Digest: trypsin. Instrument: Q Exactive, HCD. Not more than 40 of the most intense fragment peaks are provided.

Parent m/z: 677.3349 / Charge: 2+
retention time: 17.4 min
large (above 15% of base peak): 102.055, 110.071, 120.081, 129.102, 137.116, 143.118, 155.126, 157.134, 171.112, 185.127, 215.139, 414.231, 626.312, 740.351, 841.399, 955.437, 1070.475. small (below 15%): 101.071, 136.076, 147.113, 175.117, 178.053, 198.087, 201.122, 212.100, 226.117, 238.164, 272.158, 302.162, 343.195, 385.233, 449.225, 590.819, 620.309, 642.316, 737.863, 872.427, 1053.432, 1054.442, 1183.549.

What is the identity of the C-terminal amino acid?
Arginine, symbol R.

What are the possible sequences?
VAIDNTNPDAASR[Label:13C(6)15N(4)]
Reliability: 0.99

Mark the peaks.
[(626.312, "y6+"), (171.112, "b2+"), (1070.475, "y10+"), (740.351, "y7+"), (414.231, "y4+"), (185.127, "y1+"), (143.118, "a2+"), (955.437, "y9+"), (841.399, "y8+"), (343.195, "y3+"), (1054.442, "y10-NH3+ isotope"), (1183.549, "y11+"), (1053.432, "y10-NH3+"), (272.158, "y2+"), (212.100, "internal-NP")]